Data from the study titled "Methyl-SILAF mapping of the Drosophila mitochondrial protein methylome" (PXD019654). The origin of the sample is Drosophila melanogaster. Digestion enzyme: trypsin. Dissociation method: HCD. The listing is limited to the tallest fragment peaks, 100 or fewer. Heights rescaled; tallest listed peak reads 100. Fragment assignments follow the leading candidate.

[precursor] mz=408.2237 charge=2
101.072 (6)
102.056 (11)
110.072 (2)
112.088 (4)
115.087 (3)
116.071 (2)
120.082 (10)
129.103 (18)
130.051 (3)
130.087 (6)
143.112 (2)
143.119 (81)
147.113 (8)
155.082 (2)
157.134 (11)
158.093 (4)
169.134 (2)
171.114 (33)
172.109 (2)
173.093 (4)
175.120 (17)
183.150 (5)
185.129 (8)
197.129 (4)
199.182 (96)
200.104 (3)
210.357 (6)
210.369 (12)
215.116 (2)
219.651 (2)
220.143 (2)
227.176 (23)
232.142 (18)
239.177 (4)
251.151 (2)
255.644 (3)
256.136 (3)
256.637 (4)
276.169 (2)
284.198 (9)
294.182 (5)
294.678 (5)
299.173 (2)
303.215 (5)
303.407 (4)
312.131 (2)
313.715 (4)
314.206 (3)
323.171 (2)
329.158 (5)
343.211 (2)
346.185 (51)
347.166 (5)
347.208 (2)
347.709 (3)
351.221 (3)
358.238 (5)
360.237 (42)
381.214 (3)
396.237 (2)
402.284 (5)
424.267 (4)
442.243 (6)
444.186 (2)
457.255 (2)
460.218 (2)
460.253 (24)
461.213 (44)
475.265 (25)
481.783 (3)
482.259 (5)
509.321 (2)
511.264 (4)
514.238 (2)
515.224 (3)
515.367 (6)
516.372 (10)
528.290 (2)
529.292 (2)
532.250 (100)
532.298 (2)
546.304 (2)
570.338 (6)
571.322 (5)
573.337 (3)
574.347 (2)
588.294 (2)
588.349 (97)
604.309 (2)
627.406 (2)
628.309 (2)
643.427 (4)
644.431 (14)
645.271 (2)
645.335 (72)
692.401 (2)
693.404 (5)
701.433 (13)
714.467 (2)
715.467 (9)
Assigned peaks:
175.120 → y1 +R
232.142 → y2 +G
346.185 → y3 +N
461.213 → y4 +D
532.250 → y5 +A
645.335 → y6 +L
323.171 → y6++
171.114 → b2 +GL
284.198 → b3 +L
158.093 → y1-NH3
215.116 → y2-NH3
329.158 → y3-NH3
444.186 → y4-NH3
514.238 → y5-H2O
515.224 → y5-NH3
628.309 → y6-NH3
143.119 → a2
157.134 → internal LA-CO
185.129 → internal LA
199.182 → internal LL-CO
227.176 → internal LL
112.088 → immonium R-NH3
Sequences that fit:
- GLLADNGR: near certain
Elemental formula: C33H58N12O12; Theoretical neutral mass: 814.4297 Da; Explained intensity: 54%; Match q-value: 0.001; Precursor neutral mass: 814.433 Da; Peptide ends: one end was not made by the enzyme